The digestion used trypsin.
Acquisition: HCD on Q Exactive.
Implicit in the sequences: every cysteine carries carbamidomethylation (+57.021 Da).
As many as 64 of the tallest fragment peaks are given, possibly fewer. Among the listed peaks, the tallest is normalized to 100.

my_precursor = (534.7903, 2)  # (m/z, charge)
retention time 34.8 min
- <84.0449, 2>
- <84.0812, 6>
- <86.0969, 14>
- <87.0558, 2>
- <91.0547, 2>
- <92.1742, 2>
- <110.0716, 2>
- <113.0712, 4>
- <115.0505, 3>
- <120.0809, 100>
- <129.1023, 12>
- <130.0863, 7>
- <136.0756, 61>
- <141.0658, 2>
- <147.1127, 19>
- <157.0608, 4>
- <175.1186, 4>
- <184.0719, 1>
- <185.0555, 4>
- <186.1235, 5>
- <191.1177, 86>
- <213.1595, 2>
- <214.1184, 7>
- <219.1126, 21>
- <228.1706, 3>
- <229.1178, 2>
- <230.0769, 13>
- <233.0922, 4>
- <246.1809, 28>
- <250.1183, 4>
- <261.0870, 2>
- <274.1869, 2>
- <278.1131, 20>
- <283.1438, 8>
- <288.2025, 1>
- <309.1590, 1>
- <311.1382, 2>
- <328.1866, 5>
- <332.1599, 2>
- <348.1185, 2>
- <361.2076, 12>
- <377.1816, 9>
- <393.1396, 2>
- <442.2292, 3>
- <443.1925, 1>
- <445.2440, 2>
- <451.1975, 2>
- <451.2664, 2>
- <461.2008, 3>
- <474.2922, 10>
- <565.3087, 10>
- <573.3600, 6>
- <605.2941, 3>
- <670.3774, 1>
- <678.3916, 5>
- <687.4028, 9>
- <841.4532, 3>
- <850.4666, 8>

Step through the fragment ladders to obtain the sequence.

The precursor at m/z 534.7903 with charge 2+ has a neutral mass of 1067.566 Da.

For the y series, read from the C-terminus and start from water plus a proton (19.018):
y1 147.1127: +128.0949 = K
y2 246.1809: +99.0682 = V
y3 361.2076: +115.0267 = D
y4 474.2922: +113.0846 = L/I
y5 573.3600: +99.0678 = V
y6 687.4028: +114.0428 = N
y7 850.4666: +163.0638 = Y
From the last y ion up to MH+: 218.11 = a mass that would fit A + F

Together the steps give <gap 218.11>YNVLDVK, with each open stretch written as its mass. L = Leu or Ile.

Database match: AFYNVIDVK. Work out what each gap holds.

218.11 = AF (calculated 218.106)
Its calculated mass is 1067.565 Da, and the precursor gives 1067.566.

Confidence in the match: firm, 99%
Ion assignments: 147.1127 -> y1; 246.1809 -> y2; 361.2076 -> y3; 474.2922 -> y4; 573.3600 -> y5; 687.4028 -> y6; 850.4666 -> y7; 219.1126 -> b2; 129.1023 -> y1-H2O; 130.0863 -> y1-NH3; 228.1706 -> y2-H2O; 670.3774 -> y6-NH3; 191.1177 -> a2; 186.1235 -> NV-CO internal; 213.1595 -> VI internal; 214.1184 -> NV internal; 229.1178 -> ID internal; 250.1183 -> YN-CO internal; 278.1131 -> YN internal; 283.1438 -> FY-CO internal; 311.1382 -> FY internal; 328.1866 -> VID internal; 377.1816 -> YNV internal; 442.2292 -> NVID internal; 84.0812 -> immonium K-NH3; 86.0969 -> immonium L/I; 87.0558 -> immonium N; 120.0809 -> immonium F; 136.0756 -> immonium Y